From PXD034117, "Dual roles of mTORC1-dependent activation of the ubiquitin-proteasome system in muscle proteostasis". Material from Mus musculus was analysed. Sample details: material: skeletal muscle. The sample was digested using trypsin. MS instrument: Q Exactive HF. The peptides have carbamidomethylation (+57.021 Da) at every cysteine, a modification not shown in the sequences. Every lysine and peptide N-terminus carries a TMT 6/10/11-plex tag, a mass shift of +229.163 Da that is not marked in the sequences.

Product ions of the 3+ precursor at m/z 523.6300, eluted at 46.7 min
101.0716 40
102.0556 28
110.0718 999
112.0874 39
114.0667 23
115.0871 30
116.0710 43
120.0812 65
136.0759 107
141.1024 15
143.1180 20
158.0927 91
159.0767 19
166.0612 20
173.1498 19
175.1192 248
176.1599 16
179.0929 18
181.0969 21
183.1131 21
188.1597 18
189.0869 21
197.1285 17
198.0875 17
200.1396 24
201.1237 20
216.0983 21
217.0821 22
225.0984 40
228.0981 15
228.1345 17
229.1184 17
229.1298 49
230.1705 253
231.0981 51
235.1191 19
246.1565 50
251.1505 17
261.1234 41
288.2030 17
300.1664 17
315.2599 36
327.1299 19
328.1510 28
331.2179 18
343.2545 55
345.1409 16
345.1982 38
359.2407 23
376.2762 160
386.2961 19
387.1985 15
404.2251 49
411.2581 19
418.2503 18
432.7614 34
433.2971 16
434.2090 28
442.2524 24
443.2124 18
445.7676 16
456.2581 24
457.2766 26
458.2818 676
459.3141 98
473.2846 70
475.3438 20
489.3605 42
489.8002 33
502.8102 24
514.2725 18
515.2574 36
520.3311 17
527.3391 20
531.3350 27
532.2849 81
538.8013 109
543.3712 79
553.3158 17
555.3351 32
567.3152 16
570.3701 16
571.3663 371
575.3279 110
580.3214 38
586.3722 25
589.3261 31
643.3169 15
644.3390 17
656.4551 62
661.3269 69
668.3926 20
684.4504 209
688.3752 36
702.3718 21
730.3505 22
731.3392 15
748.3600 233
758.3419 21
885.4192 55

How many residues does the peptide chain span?
It contains 12 residues.

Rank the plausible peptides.
LDLLHSEQSAAR [90%]

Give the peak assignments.
Q immonium at 101.07 | E immonium at 102.06 | H immonium at 110.07 | R-17 immonium at 112.09 | y1-17 at 158.09 | int. SA at 159.08 | y1 at 175.12 | int. SE-28 at 189.09 | int. QS-18 at 198.09 | int. DL-28 at 201.12 | int. QS at 216.10 | int. SE at 217.08 | int. HS at 225.10 | int. DL at 229.12 | y2-17 at 229.13 | intact tag at 230.17 | y2 at 246.16 | int. LH at 251.15 | y3-17 at 300.17 | a1 at 315.26 | int. SEQ-18 at 327.13 | b1 at 343.25 | int. SEQ at 345.14 | y4-17 at 387.20 | y4 at 404.23 | b5(2+) at 411.26 | y8-18(2+) at 434.21 | y8(2+) at 443.21 | b6-18(2+) at 445.77 | b2 at 458.28 | y5-18 at 514.27 | y5-17 at 515.26 | y5 at 532.28 | a3 at 543.37 | b3 at 571.37 | y6-18 at 643.32 | a4 at 656.46 | y6 at 661.33 | b4 at 684.45 | y7-18 at 730.35 | y7-17 at 731.34 | y7 at 748.36 | y8 at 885.42

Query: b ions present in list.
b1, b2, b3, b4 and b5.

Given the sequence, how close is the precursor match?
Calc. m/z 523.6246, error +10.2 ppm.